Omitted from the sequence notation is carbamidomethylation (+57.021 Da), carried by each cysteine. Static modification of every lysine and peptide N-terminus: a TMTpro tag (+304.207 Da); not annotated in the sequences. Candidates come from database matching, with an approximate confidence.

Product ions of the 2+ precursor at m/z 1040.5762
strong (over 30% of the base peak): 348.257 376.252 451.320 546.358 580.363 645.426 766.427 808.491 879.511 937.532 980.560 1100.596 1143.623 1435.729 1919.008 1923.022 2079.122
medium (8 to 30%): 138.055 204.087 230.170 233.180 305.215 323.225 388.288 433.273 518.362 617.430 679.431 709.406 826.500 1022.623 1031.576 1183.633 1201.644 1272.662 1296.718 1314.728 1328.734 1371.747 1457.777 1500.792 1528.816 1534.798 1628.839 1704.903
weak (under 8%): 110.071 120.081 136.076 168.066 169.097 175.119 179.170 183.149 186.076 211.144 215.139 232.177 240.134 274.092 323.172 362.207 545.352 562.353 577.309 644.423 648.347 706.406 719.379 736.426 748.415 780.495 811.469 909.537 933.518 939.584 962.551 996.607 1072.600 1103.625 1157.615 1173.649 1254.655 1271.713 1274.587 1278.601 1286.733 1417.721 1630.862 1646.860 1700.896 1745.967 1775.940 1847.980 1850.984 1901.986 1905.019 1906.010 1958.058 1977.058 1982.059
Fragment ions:
451.320,y1 +K
580.363,y2 +E
709.406,y3 +E
766.427,y4 +G
879.511,y5 +L
980.560,y6 +T
1143.623,y7 +Y
1272.662,y8 +E
1435.729,y9 +Y
1534.798,y10 +V
1704.903,y12 +GL
376.252,b1 +A
433.273,b2 +G
546.358,b3 +L
645.426,b4 +V
808.491,b5 +Y
937.532,b6 +E
1100.596,b7 +Y
1201.644,b8 +T
1314.728,b9 +L
1371.747,b10 +G
1500.792,b11 +E
562.353,y2-H2O
748.415,y4-H2O
962.551,y6-H2O
1254.655,y8-H2O
1417.721,y9-H2O
1630.862,y11-NH3
1183.633,b8-H2O
1296.718,b9-H2O
348.257,a1
518.362,a3
617.430,a4
780.495,a5
909.537,a6
1072.600,a7
1173.649,a8
1286.733,a9
1031.576,p-H2O++
215.139,internal TL
136.076,Imm-Y
305.215,whole tag
Top hit: AGLVYEYTLGEEK (0.99)
Molecular formula: C83[13C]14H152N16[15N]4O29
Monoisotopic mass: 2079.1385 Da
Explained intensity: 59%
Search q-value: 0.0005
Source protein: T-complex protein 1 subunit zeta (Cct6a, F7ELS2)
Location: 379-391
Protein's organism: Rattus norvegicus
Measured neutral mass: 2079.138 Da

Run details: Origin (species): Rattus norvegicus. Sample conditions: material: hippocampus; time: aged (70 weeks old at start); tmt mix: ethanol gavage and water gavage rats; fraction: 1. Protease for the digest: trypsin. Instrument for these spectra: Q Exactive HF.